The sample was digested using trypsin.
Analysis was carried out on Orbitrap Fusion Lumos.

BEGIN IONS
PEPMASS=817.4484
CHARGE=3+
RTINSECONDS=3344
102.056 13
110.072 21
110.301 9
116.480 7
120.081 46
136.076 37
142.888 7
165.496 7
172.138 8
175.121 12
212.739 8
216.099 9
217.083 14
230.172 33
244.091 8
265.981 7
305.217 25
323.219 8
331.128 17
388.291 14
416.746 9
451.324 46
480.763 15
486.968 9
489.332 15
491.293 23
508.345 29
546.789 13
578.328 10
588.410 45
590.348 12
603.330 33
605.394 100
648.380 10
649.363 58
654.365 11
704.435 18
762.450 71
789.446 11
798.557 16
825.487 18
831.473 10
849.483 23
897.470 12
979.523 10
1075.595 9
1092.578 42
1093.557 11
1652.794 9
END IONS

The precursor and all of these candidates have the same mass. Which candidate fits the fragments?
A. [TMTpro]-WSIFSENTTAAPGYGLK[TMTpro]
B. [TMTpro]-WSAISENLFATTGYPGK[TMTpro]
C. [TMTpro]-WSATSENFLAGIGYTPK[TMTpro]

B - [TMTpro]-WSAISENLFATTGYPGK[TMTpro]. Matched b and y ions per candidate: 3 for A, 10 for B and 4 for C.

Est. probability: 99%
Fragment matches:
451.324: y1
508.345: y2
605.394: y3
825.487: y5
491.293: b1
578.328: b2
649.363: b3
762.450: b4
849.483: b5
1092.578: b7
831.473: b5-H2O
217.083: int(SE)
331.128: int(SEN)
102.056: E immonium
120.081: F immonium
136.076: Y immonium
305.217: intact tag